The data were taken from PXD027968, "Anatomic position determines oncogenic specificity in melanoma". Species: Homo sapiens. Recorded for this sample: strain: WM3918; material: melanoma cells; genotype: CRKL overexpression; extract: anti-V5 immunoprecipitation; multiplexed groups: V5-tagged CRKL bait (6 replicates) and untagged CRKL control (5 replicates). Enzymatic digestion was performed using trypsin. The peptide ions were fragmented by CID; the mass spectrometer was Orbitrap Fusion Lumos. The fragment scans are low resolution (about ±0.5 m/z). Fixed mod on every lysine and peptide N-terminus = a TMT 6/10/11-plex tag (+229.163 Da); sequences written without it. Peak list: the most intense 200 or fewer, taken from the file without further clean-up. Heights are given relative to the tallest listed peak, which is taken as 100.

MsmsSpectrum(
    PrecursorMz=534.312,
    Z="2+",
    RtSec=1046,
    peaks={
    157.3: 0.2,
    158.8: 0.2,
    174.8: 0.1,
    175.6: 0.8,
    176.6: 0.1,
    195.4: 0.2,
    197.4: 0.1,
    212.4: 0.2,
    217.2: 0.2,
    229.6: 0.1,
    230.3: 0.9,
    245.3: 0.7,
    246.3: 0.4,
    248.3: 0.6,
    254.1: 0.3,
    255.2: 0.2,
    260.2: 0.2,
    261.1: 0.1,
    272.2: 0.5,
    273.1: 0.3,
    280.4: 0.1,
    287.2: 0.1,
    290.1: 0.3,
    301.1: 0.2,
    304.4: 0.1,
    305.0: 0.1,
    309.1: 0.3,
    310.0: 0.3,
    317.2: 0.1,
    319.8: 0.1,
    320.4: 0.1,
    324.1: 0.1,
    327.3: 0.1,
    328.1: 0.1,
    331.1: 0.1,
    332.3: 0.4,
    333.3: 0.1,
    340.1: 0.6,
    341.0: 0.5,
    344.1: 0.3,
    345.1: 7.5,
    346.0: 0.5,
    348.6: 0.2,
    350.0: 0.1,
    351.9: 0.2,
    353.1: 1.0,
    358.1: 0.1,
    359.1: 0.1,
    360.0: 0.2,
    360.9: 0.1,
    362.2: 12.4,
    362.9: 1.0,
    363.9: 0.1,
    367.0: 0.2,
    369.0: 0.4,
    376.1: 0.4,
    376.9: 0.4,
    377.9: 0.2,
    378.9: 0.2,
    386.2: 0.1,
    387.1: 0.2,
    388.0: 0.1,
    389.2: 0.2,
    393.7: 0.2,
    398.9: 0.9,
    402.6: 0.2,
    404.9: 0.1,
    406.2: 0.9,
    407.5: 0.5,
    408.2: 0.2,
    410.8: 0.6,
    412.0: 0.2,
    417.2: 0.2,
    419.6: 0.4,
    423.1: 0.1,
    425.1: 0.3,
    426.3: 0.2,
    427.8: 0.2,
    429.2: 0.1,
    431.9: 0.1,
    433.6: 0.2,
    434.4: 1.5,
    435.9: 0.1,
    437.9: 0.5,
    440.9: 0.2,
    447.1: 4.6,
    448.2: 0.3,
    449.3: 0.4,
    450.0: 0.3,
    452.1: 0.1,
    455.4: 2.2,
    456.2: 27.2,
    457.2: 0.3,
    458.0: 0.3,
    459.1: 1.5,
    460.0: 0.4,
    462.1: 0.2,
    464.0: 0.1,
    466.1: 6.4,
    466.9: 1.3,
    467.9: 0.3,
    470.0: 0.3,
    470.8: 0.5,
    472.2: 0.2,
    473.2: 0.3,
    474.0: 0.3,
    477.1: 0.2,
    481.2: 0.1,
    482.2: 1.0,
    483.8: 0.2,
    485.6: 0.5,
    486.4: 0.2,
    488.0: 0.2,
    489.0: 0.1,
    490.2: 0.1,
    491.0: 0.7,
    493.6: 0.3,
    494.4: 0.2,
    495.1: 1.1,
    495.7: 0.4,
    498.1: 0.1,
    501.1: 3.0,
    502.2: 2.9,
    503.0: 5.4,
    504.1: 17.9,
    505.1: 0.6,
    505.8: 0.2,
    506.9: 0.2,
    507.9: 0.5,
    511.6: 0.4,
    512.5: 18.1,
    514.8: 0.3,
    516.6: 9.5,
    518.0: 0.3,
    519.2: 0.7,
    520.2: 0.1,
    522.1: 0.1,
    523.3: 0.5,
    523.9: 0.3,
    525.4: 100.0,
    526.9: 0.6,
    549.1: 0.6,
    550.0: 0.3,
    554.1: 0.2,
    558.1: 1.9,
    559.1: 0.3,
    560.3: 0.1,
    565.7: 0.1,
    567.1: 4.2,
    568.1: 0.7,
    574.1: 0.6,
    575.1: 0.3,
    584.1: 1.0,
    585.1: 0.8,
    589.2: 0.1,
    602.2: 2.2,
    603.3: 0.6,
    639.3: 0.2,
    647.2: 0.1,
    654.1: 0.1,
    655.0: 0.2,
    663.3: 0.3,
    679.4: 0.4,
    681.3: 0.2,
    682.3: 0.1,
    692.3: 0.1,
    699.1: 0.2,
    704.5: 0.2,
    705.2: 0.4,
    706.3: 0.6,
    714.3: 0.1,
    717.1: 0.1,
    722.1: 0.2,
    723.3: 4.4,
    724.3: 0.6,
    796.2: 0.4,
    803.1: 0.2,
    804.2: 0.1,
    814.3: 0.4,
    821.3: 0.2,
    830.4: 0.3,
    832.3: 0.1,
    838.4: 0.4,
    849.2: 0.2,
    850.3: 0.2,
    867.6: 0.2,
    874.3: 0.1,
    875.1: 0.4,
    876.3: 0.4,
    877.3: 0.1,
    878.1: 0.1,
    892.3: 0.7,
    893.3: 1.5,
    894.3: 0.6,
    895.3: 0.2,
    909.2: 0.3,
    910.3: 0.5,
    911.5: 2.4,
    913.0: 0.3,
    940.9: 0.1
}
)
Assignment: DRTPPPR (prob. 0.95)
Modified residues: only the fixed ones; Molecular formula: C43[13C]4H79N14[15N]O13; Calculated mass: 1066.6086 Da; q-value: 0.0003; Observed mass: 1066.609 Da
Peak identities: {"525.4": "precursor-H2O²⁺", "362.2": "y(6)²⁺", "345.1": "b(1)", "466.1": "y(4)", "447.1": "b(6)²⁺", "723.3": "y(6)", "567.1": "y(5)", "501.1": "b(2)", "602.2": "b(3)", "466.9": "y(4) 13C", "568.1": "y(5) 13C", "724.3": "y(6) 13C", "603.3": "b(3) 13C"}